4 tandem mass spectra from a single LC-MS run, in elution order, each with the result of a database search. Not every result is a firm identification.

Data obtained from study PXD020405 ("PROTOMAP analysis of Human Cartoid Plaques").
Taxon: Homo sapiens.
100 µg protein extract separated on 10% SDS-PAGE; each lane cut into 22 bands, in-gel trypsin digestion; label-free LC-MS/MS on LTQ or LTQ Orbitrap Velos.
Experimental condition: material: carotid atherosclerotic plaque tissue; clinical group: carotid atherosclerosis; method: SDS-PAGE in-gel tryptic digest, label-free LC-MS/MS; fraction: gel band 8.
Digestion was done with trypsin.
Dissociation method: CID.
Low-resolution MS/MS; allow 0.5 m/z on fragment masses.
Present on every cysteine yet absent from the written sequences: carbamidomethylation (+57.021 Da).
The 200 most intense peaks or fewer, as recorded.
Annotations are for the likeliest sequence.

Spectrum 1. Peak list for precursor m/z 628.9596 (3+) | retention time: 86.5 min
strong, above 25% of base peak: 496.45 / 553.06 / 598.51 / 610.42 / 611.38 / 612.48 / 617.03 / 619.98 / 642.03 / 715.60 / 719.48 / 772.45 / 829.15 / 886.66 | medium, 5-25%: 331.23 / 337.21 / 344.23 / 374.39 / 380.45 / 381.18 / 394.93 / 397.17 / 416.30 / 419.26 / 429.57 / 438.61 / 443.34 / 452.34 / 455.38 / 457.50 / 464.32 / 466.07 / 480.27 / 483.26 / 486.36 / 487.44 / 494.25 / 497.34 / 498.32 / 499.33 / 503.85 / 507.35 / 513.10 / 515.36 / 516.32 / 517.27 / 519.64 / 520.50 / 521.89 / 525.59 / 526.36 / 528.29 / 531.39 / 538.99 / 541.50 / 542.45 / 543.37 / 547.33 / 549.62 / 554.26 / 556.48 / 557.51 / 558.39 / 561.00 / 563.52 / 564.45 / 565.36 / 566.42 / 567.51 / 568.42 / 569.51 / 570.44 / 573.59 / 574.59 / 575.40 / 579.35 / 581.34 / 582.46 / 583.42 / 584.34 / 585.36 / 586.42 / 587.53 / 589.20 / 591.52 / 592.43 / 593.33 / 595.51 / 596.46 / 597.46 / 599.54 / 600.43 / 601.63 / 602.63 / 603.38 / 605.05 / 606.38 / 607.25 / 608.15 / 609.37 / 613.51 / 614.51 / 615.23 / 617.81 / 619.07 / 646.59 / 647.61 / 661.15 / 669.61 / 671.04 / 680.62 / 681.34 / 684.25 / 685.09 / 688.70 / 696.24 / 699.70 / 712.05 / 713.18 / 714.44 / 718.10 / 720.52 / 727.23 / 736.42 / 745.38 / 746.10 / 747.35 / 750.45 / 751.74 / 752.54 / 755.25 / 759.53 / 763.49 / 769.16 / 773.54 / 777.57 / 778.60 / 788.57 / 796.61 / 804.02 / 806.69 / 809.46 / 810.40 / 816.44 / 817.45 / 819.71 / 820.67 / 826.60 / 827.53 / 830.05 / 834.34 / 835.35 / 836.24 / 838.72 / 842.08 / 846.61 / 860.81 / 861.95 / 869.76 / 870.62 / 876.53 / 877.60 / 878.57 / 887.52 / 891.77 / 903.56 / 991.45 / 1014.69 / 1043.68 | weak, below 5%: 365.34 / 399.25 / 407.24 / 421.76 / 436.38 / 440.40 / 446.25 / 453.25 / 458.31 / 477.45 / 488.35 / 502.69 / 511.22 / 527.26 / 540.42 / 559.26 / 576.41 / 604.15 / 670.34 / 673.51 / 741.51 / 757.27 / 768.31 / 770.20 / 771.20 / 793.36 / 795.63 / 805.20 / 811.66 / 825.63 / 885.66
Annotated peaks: 416.30 = y3 +LKR; 531.39 = y4 +D; 496.45 = y8^2; 598.51 = y10^2 +GF; 642.03 = y11^2 +S; 715.60 = y12^2 +M[+15.9949]; 772.45 = y13^2 +N; 829.15 = y14^2 +I; 553.06 = y14^3; 886.66 = y15^2 +D; 603.38 = b5; 619.98 = b11^2; 747.35 = y6 or b7
Candidate sequences:
1. IDINM[+15.9949]SGFN[+0.9840]ETDDLKR [good, 90%]
Chemical formula: C78H125N21O31S
Precursor mass error: -0.1 ppm

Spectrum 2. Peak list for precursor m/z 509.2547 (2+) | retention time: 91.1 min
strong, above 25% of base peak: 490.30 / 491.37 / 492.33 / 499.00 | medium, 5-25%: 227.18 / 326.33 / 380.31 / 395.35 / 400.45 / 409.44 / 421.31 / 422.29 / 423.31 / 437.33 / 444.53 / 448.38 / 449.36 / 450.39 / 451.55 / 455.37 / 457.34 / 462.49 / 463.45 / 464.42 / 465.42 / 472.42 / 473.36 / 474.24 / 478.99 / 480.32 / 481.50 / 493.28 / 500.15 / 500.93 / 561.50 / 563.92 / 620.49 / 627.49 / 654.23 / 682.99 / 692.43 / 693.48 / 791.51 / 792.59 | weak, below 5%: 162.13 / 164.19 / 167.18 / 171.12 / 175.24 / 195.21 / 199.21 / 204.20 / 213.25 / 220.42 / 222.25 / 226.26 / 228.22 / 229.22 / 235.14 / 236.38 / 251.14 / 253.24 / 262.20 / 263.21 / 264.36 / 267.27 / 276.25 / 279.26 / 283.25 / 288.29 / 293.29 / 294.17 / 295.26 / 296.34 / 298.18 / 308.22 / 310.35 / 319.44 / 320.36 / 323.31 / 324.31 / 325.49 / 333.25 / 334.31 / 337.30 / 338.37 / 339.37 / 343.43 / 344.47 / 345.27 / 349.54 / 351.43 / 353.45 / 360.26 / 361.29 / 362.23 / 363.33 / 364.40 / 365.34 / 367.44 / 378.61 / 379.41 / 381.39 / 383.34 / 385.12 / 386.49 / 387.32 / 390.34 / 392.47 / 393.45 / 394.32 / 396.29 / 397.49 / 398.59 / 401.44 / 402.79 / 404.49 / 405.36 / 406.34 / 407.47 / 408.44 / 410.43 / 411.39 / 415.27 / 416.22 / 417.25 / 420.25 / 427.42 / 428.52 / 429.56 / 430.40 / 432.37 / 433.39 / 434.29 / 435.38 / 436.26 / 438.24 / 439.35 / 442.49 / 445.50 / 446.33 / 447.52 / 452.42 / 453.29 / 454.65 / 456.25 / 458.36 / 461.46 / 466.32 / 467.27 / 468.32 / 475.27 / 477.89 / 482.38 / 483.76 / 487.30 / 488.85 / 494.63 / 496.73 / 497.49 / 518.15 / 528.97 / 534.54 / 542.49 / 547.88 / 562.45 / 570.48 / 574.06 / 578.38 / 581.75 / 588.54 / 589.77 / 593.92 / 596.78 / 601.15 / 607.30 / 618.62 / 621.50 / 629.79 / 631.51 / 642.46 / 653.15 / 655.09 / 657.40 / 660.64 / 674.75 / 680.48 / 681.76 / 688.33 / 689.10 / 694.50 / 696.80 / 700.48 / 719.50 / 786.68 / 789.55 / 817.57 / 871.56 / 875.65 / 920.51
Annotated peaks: 175.24 = y1 +R; 361.29 = y3 +GE; 448.38 = y4 +S; 692.43 = y6 +ML; 791.51 = y7 +V; 920.51 = y8 +E; 227.18 = b2 +PE; 326.33 = b3 +V; 457.34 = b4 +M; 657.40 = b6 +LS; 308.22 = b3-18; 199.21 = a2; 792.59 = y7 13C
Candidate sequences:
1. PEVMLSGER [fair, 70%]

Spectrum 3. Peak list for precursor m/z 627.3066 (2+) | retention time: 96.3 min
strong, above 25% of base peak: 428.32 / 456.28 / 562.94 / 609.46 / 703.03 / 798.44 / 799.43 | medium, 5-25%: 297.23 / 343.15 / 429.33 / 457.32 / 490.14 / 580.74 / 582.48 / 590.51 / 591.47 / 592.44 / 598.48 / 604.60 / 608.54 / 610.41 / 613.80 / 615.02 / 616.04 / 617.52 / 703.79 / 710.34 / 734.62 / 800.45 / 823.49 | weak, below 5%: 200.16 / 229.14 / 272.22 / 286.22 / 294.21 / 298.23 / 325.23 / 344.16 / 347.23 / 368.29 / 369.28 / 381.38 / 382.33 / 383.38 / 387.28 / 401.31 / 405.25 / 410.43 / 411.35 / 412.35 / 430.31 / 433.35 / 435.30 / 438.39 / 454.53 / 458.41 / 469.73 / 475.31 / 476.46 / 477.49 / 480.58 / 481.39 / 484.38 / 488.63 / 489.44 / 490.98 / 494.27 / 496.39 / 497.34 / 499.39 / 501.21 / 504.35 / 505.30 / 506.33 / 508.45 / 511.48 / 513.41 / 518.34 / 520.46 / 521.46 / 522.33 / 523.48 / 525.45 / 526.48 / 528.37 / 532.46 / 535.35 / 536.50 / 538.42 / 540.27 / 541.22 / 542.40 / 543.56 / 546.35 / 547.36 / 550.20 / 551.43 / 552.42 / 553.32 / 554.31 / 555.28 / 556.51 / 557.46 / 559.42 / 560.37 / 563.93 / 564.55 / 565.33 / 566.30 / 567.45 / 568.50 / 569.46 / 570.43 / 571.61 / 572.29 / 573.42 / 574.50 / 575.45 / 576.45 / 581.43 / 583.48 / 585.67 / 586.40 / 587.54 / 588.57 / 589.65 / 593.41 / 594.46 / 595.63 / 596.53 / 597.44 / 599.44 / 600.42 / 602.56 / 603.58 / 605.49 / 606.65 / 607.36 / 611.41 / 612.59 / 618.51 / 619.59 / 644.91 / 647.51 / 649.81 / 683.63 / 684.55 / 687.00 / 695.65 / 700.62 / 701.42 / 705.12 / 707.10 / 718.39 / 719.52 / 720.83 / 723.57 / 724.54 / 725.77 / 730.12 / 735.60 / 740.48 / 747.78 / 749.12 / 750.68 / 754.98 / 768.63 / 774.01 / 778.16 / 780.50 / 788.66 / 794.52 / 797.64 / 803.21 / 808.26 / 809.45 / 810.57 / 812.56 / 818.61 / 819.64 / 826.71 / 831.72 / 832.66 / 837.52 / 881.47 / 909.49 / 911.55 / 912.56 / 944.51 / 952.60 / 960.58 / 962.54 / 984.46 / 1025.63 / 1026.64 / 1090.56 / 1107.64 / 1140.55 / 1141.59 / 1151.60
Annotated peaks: 294.21 = y2 +FK; 701.42 = y5 +DEY; 798.44 = y6 +P; 911.55 = y7 +I; 1025.63 = y8 +N; 343.15 = b3 +[+27.9949]-ISN; 456.28 = b4 +I; 553.32 = b5 +P; 438.39 = b4-18; 428.32 = a4; 799.43 = y6 13C; 912.56 = y7 13C; 1026.64 = y8 13C
Candidate sequences:
1. [+27.9949]-ISNIPDEYFK [fair, 80%]
2. IS[+27.9949]NIPDEYFK [speculative, 10%]
Same sequence; the site is what is uncertain.

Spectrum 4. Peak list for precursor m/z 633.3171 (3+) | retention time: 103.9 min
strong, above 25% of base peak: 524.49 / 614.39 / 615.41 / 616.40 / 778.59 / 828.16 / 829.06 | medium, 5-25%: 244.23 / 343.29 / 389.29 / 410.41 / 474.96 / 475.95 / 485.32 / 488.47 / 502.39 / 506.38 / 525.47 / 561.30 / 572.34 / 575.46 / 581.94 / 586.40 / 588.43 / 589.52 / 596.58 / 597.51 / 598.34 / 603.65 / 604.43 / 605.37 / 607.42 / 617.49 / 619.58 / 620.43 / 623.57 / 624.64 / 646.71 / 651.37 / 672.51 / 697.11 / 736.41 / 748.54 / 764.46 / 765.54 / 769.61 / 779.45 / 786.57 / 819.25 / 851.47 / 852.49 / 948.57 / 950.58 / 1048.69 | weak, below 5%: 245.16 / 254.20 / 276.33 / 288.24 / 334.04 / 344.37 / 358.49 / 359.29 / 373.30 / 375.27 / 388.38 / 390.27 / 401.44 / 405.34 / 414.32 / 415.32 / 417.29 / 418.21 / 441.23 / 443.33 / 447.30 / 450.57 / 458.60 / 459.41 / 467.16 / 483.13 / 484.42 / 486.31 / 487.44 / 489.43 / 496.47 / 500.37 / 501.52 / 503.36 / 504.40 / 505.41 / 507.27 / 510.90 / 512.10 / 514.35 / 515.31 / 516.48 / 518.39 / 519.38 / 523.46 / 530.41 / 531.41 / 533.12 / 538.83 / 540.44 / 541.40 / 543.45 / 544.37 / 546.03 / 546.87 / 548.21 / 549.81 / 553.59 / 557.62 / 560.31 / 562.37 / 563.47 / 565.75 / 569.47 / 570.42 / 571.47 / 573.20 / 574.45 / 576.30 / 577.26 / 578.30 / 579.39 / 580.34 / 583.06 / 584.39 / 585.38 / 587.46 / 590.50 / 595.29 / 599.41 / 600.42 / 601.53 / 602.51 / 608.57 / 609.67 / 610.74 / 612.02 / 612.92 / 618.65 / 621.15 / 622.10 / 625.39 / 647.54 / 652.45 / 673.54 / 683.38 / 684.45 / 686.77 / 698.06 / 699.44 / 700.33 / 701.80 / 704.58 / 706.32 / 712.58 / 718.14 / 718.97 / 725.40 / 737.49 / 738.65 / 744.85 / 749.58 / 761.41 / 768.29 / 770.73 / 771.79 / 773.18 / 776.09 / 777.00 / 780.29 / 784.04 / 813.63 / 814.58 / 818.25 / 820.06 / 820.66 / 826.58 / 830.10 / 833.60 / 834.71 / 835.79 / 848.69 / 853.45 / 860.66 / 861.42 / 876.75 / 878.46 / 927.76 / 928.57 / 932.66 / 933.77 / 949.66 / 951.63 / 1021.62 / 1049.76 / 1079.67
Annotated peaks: none made
Candidate sequences: unassigned